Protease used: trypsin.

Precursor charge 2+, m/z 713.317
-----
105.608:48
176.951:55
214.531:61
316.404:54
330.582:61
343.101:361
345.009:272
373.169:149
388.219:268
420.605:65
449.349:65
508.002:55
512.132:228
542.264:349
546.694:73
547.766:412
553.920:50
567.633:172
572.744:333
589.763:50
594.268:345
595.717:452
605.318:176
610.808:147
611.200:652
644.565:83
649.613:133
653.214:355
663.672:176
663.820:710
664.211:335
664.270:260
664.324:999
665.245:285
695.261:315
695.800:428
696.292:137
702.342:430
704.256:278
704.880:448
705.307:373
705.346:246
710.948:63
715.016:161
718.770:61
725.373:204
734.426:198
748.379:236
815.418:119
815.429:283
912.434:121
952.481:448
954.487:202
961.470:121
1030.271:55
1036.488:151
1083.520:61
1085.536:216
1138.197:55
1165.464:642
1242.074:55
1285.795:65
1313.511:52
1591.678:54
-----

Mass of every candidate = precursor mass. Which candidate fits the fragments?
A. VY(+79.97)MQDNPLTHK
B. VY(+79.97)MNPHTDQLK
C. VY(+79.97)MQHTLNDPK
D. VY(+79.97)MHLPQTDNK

Pick D, VY(+79.97)MHLPQTDNK.

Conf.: 99%
Interpreted peaks: 664.32 (p-H3PO4²⁺); 611.20 (b4); 1165.46 (b9); 952.48 (y8); 702.34 (y6); 343.10 (b2); 542.26 (y9²⁺); 815.43 (y7); 512.13 (internal Y(+79.97)MH); 1083.52 (y9)